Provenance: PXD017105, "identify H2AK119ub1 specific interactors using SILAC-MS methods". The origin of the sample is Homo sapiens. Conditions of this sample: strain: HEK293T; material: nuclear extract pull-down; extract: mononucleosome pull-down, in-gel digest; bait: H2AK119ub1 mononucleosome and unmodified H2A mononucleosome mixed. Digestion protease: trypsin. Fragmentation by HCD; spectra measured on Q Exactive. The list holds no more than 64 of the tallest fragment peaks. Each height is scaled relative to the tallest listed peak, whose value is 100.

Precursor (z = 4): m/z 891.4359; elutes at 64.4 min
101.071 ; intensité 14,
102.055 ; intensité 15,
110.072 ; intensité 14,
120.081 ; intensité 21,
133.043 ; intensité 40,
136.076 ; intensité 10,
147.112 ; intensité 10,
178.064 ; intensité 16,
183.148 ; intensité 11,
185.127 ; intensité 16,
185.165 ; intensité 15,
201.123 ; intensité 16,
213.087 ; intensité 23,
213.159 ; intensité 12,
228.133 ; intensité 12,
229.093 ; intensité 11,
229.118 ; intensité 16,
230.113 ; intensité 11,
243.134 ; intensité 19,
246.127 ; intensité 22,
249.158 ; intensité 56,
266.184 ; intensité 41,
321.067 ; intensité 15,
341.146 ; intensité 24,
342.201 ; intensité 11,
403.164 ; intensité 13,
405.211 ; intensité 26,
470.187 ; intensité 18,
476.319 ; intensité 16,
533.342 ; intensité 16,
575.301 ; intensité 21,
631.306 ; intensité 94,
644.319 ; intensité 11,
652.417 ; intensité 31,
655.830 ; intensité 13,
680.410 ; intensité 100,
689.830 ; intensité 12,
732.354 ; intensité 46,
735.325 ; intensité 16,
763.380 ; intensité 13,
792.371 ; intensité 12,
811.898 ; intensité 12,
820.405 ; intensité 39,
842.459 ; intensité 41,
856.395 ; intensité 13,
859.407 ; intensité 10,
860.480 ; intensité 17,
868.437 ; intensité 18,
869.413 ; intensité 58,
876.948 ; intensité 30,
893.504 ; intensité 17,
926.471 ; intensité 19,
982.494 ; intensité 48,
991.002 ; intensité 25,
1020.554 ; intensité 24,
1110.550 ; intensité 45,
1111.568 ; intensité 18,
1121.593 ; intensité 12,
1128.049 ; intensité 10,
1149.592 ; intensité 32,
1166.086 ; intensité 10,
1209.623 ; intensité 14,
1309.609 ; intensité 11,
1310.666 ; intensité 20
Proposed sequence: VR[+10.0083]PLGFPDQEC[+57.0215]C[+57.0215]IEVINNTTVQLHTPEGYR[+10.0083], probability 0.99
Mods: a heavy SILAC label on R2, carbamidomethylation on C11, carbamidomethylation on C12 and a heavy SILAC label on R30
Precursor mass error: -2.9 ppm
Intensity explained: 84%
Cleavages seen: 22 of 29
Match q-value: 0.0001
Organism: Homo sapiens
Measured neutral mass: 3561.714 Da
Residues whose order the peaks leave open: V1-R2, P3-L4, P7-Q9, N18-T19, P26-E27, G28-Y29
Explained peaks: y1 +R[+10.0083] at 185.127 | y3 +GY at 405.211 | y5 +PE at 631.306 | y6 +T at 732.354 | y7 +H at 869.413 | y8 +L at 982.494 | y9 +Q at 1110.550 | y10 +V at 1209.623 | y11 +T at 1310.666 | y11(2+) at 655.830 | y13(2+) +NT at 763.380 | y14(2+) +N at 820.405 | y15(2+) +I at 876.948 | y16(2+) +V at 926.471 | y17(2+) +E at 991.002 | b2 +VR[+10.0083] at 266.184 | b4 +PL at 476.319 | b5 +G at 533.342 | b6 +F at 680.410 | b9 +PDQ at 1020.554 | b10 +E at 1149.592 | b10(2+) at 575.301 | b11 +C[+57.0215] at 1309.609 | b12(2+) +C[+57.0215] at 735.325 | b14(2+) +IE at 856.395 | y14-17(2+) at 811.898 | y15-17(2+) at 868.437 | b2-17 at 249.158 | a6 at 652.417 | a10 at 1121.593 | internal VI-28 at 185.165 | internal TV at 201.123 | internal PD at 213.087 | internal VI at 213.159 | internal IN at 228.133 | internal NN at 229.093 | internal EV at 229.118 | internal IE at 243.134 | internal C[+57.0215]C[+57.0215] at 321.067 | internal PDQ at 341.146 | internal IEV at 342.201 | internal C[+57.0215]IE at 403.164 | internal PDQE at 470.187 | immonium Q at 101.071 | immonium E at 102.055 | immonium H at 110.072 | immonium F at 120.081 | immonium C(cam) at 133.043 | immonium Y at 136.076